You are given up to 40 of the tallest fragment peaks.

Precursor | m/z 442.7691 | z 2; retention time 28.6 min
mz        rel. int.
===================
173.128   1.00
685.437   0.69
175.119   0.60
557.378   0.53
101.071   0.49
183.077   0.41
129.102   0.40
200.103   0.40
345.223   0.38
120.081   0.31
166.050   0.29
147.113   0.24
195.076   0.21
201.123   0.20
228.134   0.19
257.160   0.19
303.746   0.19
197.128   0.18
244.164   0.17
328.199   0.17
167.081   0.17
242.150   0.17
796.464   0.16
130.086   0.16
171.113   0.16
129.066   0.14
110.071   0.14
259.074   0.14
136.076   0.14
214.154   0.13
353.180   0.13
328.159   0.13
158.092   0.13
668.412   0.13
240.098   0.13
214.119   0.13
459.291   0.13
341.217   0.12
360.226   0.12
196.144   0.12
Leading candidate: AQQLVAVR
ID confidence: 0.98
Mods: none; Molecular formula: C38H69N13O11; Calculated mass: 883.5240 Da; Error: -0.3 ppm; Backbone bonds with an ion: 4 of 7; Residues whose order the peaks leave open: A1-Q2, L4-V5, A6-V7
Identified fragments:
ion	m/z
y6	685.437
y1	175.119
y5	557.378
imm Q	101.071
b2-NH3	183.077
b2	200.103
y3	345.223
y2-NH3	257.160
y3-NH3	328.199
y7-NH3	796.464
b3	328.159
y1-NH3	158.092
y6-NH3	668.412
internal QLV	341.217

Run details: The origin of the sample is Drosophila melanogaster. Conditions of this sample: extract: affinity pull-down. The digestion used trypsin. MS2 spectra: HCD, acquired on Q Exactive.